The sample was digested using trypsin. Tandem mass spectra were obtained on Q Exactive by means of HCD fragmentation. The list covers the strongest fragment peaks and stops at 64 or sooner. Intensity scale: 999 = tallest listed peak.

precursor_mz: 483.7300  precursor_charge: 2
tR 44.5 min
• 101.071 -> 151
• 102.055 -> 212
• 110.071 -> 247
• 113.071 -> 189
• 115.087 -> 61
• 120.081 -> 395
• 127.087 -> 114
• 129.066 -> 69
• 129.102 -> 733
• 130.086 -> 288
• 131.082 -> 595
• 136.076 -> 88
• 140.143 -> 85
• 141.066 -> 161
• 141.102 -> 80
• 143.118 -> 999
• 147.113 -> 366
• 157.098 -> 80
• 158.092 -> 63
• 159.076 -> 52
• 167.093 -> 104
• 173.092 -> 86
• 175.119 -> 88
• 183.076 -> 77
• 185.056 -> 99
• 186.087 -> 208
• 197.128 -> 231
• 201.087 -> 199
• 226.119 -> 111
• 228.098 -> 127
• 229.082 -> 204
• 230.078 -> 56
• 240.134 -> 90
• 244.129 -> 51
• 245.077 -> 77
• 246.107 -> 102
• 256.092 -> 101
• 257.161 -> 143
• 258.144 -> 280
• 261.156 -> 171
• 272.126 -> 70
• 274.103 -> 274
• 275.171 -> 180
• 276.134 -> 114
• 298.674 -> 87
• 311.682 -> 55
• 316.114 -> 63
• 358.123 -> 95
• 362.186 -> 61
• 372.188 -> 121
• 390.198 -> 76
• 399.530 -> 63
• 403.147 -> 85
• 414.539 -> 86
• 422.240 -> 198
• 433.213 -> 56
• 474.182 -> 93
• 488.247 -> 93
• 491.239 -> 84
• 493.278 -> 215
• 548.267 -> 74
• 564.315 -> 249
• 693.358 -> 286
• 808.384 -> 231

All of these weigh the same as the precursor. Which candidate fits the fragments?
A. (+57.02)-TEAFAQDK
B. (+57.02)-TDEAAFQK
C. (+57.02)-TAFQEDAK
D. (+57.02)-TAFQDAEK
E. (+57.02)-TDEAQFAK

Answer: B
In terms of matched b and y ions, the counts are 4 for A, 11 for B, 3 for C, 3 for D and 9 for E.

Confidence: 0.90
Ions assigned: 101.07 immonium Q, 102.06 immonium E, 120.08 immonium F, 129.10 y1-H2O, 130.09 y1-NH3, 131.08 a1, 147.11 y1, 159.08 b1, 246.11 a2, 256.09 b2-H2O, 257.16 y2-H2O, 258.14 y2-NH3, 272.13 int EAA, 274.10 b2, 275.17 y2, 316.11 int DEA, 403.15 b3, 422.24 y3, 474.18 b4, 493.28 y4, 564.32 y5, 693.36 y6, 808.38 y7